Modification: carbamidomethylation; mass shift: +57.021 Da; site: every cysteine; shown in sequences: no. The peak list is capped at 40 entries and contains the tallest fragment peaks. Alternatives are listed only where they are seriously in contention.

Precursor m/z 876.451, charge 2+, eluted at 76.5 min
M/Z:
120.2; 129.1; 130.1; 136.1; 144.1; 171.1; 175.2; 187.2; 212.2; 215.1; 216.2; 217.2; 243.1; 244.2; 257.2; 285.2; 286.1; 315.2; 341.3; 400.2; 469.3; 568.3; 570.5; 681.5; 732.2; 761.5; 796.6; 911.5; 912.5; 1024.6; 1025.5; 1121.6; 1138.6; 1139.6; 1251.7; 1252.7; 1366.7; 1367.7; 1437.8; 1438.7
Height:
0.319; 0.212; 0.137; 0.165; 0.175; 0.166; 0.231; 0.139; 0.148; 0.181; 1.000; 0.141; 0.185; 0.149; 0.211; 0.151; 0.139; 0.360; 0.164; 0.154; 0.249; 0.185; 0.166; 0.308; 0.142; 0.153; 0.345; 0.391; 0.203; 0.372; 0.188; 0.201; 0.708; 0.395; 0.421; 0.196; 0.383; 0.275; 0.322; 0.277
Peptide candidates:
#1 TNVADLNLDDIVFFR - 0.99
Modifications: none; Calculated mass: 1750.8890 Da; Intensity explained: 70%; Bond coverage: 12 of 14; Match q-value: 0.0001
What each peak is: 175.2 [y_1], 469.3 [y_3], 568.3 [y_4], 681.5 [y_5], 796.6 [y_6], 911.5 [y_7], 1024.6 [y_8], 1138.6 [y_9], 1251.7 [y_10], 1366.7 [y_11], 1437.8 [y_12], 216.2 [b_2], 315.2 [b_3], 1121.6 [y_9-NH3], 120.2 [immonium F], 912.5 [y_7 M+1], 1025.5 [y_8 M+1], 1139.6 [y_9 M+1], 1252.7 [y_10 M+1], 1367.7 [y_11 M+1], 1438.7 [y_12 M+1]

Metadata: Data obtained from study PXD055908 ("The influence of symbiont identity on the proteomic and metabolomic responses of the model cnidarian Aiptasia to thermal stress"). Organism: Exaiptasia diaphana. Conditions of this sample: material: host tissue fraction (symbionts removed). Peptides were produced with trypsin as the protease. Acquired on Orbitrap Fusion Lumos with HCD. Low-resolution MS/MS; allow 0.5 m/z on fragment masses.